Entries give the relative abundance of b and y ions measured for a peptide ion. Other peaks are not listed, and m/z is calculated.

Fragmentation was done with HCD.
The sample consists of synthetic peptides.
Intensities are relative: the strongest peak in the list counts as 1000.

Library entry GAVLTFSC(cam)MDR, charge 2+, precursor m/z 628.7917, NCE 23
129.07 Th / 20 b2
175.12 Th / 50 y1
228.13 Th / 700 b3
290.15 Th / 40 y2
341.22 Th / 260 b4
408.16 Th / 20 y6++
421.19 Th / 30 y3
442.27 Th / 240 b5
458.69 Th / 30 y7++
515.23 Th / 240 y8++
564.76 Th / 130 y9++
581.22 Th / 170 y4
589.33 Th / 70 b6
600.28 Th / 10 y10++
668.25 Th / 460 y5
676.37 Th / 30 b7
815.32 Th / 700 y6
916.37 Th / 1000 y7
1029.45 Th / 370 y8
1082.46 Th / 10 b10
1128.52 Th / 20 y9

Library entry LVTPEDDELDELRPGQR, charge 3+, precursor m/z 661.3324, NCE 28
175.12 Th / 20 y1
213.16 Th / 350 b2
314.21 Th / 130 b3
363.72 Th / 40 y6++
428.24 Th / 60 y7++
457.25 Th / 40 y4
485.76 Th / 20 y8++
542.30 Th / 40 y9++
606.82 Th / 90 y10++
655.33 Th / 130 b6
664.33 Th / 110 y11++
721.85 Th / 150 y12++
726.44 Th / 10 y6
786.37 Th / 170 y13++
834.89 Th / 1000 y14++
855.48 Th / 30 y7
885.42 Th / 620 y15++
934.95 Th / 40 y16++

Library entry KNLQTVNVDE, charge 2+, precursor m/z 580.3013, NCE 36
148.06 Th / 780 y1
243.15 Th / 110 b2
263.09 Th / 1000 y2
293.17 Th / 60 b5++
356.23 Th / 140 b3
362.16 Th / 50 y3
399.73 Th / 20 b7++
449.26 Th / 60 b8++
476.20 Th / 30 y4
484.29 Th / 190 b4
585.34 Th / 390 b5
684.40 Th / 320 b6
798.45 Th / 510 b7
897.52 Th / 110 b8
1012.54 Th / 70 b9